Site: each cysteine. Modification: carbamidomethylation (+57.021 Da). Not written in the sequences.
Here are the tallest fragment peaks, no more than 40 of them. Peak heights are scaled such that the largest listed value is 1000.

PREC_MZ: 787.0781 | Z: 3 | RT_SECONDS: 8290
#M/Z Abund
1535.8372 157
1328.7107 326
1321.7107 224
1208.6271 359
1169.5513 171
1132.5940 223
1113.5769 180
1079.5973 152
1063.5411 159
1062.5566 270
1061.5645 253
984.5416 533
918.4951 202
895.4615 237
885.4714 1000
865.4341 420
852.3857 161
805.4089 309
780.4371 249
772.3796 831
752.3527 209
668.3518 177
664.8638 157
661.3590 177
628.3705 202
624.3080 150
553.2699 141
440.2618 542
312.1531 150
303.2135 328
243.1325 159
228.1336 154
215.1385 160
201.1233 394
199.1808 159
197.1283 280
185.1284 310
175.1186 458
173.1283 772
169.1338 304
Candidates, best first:
1. KGTLEDQIVQ(+0.98)ANPVLEAYGNAK, probability 70%
2. KGTLEDQIVQAN(+0.98)PVLEAYGNAK, probability 10%
3. KGTLEDQIVQANPVLEAYGNAK via the M+1 peak, probability 10%
Fragment assignments for the first candidate:
- b8, 885.4714
- b7, 772.3796
- b9, 984.5416
- y8, 865.4341
- y2-17, 201.1233
- y10, 1061.5645
- b17-18^2, 895.4615
- y7, 752.3527
- b10, 1113.5769

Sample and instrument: The analysed material came from Schistosoma mansoni. Sample details: material: male head; time: adult, 45 days after mouse infection; sex: male. The proteins had been digested by trypsin.